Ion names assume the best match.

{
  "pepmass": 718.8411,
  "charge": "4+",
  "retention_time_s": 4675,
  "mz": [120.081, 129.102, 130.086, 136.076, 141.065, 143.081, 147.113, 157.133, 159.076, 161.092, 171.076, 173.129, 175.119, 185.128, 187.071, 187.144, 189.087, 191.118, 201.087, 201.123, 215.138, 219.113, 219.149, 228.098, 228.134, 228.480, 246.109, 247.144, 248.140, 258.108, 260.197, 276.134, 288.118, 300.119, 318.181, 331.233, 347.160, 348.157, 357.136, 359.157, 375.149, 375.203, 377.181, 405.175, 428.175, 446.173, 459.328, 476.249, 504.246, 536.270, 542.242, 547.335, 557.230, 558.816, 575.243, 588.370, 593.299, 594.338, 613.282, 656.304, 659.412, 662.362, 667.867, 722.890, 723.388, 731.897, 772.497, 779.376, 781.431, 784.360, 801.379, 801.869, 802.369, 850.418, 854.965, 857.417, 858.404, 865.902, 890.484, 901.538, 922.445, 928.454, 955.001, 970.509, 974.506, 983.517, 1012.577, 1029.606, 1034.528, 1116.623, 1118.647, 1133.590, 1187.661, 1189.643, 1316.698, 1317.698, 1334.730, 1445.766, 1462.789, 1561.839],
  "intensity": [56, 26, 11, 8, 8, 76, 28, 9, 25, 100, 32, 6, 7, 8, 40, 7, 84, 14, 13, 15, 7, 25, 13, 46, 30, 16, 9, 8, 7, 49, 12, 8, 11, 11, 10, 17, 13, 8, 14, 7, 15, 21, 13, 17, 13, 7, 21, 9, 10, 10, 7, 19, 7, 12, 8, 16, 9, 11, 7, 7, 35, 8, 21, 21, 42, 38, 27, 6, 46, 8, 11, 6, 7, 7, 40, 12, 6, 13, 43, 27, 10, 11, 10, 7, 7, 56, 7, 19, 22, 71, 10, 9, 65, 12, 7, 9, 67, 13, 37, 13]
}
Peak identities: 147.113 = y(1) +K; 547.335 = y(4) +FRP; 662.362 = y(5) +D; 890.484 = y(7) +DI; 1034.528 = y(9) +GS; 1133.590 = y(10) +V; 801.379 = y(14)^2; 865.902 = y(15)^2 +E; 922.445 = y(16)^2 +L; 858.404 = y(23)^3; 300.119 = b(3) +SPD; 542.242 = b(5) +LE; 613.282 = b(6) +A; 129.102 = y(1)-H2O; 130.086 = y(1)-NH3; 120.081 = immonium F
First choice: SPDLEASLDTLENNCHVGSDIDFRPK
Assignment confidence: 0.90
PTMs: none
Backbone bonds with an ion: 12 of 25
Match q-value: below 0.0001
Source protein: Chromatin assembly factor 1 subunit A (CHAF1A, Q13111)
Precursor neutral mass: 2871.335 Da

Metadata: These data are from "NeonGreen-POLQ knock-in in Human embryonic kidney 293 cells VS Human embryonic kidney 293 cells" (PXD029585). The sample derives from Homo sapiens. Nuclear extracts (5 mg) immunoprecipitated with mNeonGreen-Trap magnetic agarose beads, on-bead trypsin/LysC digestion, C18 StageTip desalting; label-free nanoLC-MS/MS on Orbitrap Exploris 480. The digestion used trypsin. The spectra come from Orbitrap Exploris 480, and fragmentation was by HCD.